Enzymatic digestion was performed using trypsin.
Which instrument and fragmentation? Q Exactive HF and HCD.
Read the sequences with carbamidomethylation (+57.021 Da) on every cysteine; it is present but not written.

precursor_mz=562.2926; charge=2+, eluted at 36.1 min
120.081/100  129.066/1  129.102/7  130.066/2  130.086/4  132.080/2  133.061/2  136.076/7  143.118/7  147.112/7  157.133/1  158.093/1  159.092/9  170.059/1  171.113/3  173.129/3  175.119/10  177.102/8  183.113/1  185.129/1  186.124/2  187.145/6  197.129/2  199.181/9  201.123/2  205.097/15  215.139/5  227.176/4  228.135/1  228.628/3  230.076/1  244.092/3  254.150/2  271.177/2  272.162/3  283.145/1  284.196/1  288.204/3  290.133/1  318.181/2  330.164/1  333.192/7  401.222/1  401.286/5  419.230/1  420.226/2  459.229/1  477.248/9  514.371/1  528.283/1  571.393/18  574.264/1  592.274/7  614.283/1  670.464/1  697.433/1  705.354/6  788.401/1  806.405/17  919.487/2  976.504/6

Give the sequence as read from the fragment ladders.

Precursor: m/z 562.2926; charge: 2+; neutral mass: 1122.571 Da.

y series, read from the C-terminus, beginning at water plus a proton (19.018):
y1 147.112: +128.094 = K
y2 333.192: +186.080 = W
y3 420.226: +87.034 = S
y4 477.248: +57.022 = G
y5 592.274: +115.026 = D
y6 705.354: +113.080 = L/I
y7 806.405: +101.051 = T
y8 919.487: +113.082 = L/I
y9 976.504: +57.017 = G
From the final y ion to the whole peptide (MH+): 147.07 = F

b fragments, read from the N-terminus, starting with one proton (1.007):
b2 205.097: +204.090 = a mass that would fit F + G
b3 318.181: +113.084 = L/I
b4 419.230: +101.049 = T

FGITLDGSWK, calculated mass 1122.571 Da, is the peptide that was matched. The mass differences alone cannot distinguish L from I.

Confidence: firm
Marked peaks: 120.081 = imm F; 129.102 = y1-H2O; 130.086 = y1-NH3; 143.118 = int(GI-CO); 147.112 = y1; 159.092 = imm W; 171.113 = int(GI); 177.102 = a2; 187.145 = int(IT-CO); 197.129 = int(IT-H2O); 205.097 = b2; 215.139 = int(IT); 254.150 = int(GIT-H2O); 272.162 = int(GIT); 318.181 = b3; 330.164 = int(TLD); 333.192 = y2; 401.222 = b4-H2O; 419.230 = b4; 420.226 = y3; 459.229 = y4-H2O; 477.248 = y4; 574.264 = y5-H2O; 592.274 = y5; 705.354 = y6; 788.401 = y7-H2O; 806.405 = y7; 919.487 = y8; 976.504 = y9
Likely co-fragmented peptide: LLDQGEAGDNVGLLLR, charge 3, m/z 561.64; its peaks: 175.119 = y1; 227.176 = b2; 288.204 = y2; 401.286 = y3; 514.371 = y4; 571.393 = y5; 670.464 = y6